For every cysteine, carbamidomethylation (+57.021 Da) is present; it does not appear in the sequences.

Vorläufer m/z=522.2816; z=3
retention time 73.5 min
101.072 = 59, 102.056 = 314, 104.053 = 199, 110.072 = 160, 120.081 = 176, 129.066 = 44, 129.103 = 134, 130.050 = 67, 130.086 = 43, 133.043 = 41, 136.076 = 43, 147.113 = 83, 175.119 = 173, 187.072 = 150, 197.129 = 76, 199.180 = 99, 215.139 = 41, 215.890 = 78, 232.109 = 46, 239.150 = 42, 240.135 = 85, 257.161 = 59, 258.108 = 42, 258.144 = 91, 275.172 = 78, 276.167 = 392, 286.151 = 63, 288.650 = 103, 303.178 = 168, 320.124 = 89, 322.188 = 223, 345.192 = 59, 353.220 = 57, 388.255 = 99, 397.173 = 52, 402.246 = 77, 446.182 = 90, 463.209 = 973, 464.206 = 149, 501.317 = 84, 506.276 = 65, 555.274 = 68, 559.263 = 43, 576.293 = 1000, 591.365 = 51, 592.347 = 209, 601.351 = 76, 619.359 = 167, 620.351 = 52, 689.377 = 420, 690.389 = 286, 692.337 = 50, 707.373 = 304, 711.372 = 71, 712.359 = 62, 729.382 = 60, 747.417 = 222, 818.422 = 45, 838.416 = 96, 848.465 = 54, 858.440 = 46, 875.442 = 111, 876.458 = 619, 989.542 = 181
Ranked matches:
#1 LAHPSLAGELLCQR (prob. 0.99)
Formula: C67H113N21O20S | Theoretical neutral mass: 1563.8191 Da | Precursor mass error: +2.4 ppm | Matched intensity: 64% | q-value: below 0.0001 | Source protein: Epididymis-specific alpha-mannosidase (Man2b2, O54782) | Position in protein: 696-709 | Protein's organism: Mus musculus | Observed mass: 1563.823 Da | Residues whose order the peaks leave open: L1-H3, P4-S5
Fragment ions:
101.072: Q immonium
102.056: E immonium
110.072: H immonium
129.066: int(AG)
133.043: C(cam) immonium
175.119: y1
187.072: int(GE)
232.109: y3^2+
258.108: int(AGE)
286.151: y2-NH3
288.650: y4^2+
303.178: y2
322.188: b3
345.192: y5^2+
446.182: y3-NH3
463.209: y3
506.276: b5
559.263: y4-NH3
576.293: y4
591.365: a6
601.351: b6-H2O
619.359: b6
689.377: y5
690.389: b7
747.417: b8
818.422: y6
848.465: a9
875.442: y7
876.458: b9
989.542: b10
Further peaks fit a co-eluting peptide: QKITEEMDGFLQK, charge 3, m/z 522.93; its peaks: y1 147.113, b2 257.161, y2 275.172, y3 388.255, y5 592.347, y6 707.373, b6 729.382, y7 838.416

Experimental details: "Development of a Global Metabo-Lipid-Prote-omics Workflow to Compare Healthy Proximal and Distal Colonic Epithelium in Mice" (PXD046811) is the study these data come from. Organism: Mus musculus. Digestion: trypsin. Mass spectrometer Q Exactive HF-X, fragmentation HCD.